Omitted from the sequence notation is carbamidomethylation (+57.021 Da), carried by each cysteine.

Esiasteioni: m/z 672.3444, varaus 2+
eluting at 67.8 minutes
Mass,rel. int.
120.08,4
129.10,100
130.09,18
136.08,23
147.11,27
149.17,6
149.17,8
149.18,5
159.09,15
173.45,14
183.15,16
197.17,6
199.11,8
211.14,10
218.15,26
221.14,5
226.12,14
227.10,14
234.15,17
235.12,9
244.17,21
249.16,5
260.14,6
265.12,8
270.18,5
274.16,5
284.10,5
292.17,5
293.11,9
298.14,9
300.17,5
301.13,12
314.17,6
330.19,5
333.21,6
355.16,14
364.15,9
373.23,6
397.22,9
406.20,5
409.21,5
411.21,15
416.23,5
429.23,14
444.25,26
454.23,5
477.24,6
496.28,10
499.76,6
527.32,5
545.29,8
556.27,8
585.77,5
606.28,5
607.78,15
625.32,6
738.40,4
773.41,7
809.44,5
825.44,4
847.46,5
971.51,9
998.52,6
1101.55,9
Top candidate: IEYAELYDISK - almost certain, 99%
Molecular formula: C62H94N12O21
Explained intensity: 38%
From protein: Dihydroorotate dehydrogenase B (NAD(+)), catalytic subunit (pyrD, Q8RG85)
Position in protein: 29-39
Organism: Fusobacterium nucleatum
Residues whose order the peaks leave open: I1-E2, Y7-I9
Assigned peaks: y1 147.11; y2 234.15; y5 625.32; y6 738.40; y9 1101.55; b3 406.20; b4 477.24; b5 606.28; y1-H2O 129.10; y1-NH3 130.09; y4-H2O 444.25; int AEL 314.17; int EYA 364.15; Imm-Y 136.08

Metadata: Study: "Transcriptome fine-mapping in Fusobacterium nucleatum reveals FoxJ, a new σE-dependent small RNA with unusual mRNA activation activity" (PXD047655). The sample under study is from Fusobacterium nucleatum subsp. nucleatum ATCC 23726. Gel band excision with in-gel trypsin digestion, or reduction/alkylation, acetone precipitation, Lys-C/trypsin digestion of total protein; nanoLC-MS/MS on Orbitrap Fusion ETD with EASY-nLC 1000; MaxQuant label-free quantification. Recorded for this sample: strain: ATCC 23726; material: cells; genome: NZ_CP028109.1. Enzyme used for proteolysis: trypsin. For these measurements the instrument was Orbitrap Fusion and fragmentation was done by HCD.